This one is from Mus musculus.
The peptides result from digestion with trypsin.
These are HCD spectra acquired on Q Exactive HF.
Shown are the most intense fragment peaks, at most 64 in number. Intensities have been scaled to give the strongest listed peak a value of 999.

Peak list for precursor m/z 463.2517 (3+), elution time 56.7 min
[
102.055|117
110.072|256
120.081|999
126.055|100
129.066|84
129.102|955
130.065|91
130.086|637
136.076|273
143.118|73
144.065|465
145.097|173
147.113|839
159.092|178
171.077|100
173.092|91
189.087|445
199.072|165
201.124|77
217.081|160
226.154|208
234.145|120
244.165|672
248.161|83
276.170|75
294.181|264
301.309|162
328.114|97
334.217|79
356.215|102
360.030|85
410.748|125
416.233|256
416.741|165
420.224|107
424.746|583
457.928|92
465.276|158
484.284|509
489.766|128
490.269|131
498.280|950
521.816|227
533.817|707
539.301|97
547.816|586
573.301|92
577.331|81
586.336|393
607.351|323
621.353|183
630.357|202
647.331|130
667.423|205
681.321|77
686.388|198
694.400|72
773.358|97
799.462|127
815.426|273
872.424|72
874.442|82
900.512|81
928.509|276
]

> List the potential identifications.
DTELLRSSELPK
Estimated probability: 99%

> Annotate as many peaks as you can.
imm. E at 102.055, y1-H2O at 129.102, y1-NH3 at 130.086, y1 at 147.113, a2 at 189.087, b2-H2O at 199.072, b2 at 217.081, y2-H2O at 226.154, y2 at 244.165, b3-H2O at 328.114, int. ELL at 356.215, y8(2+) at 465.276, y9(2+) at 521.816, y10-H2O(2+) at 577.331, y10(2+) at 586.336, b7 at 815.426

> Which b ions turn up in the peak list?
b2 and b7.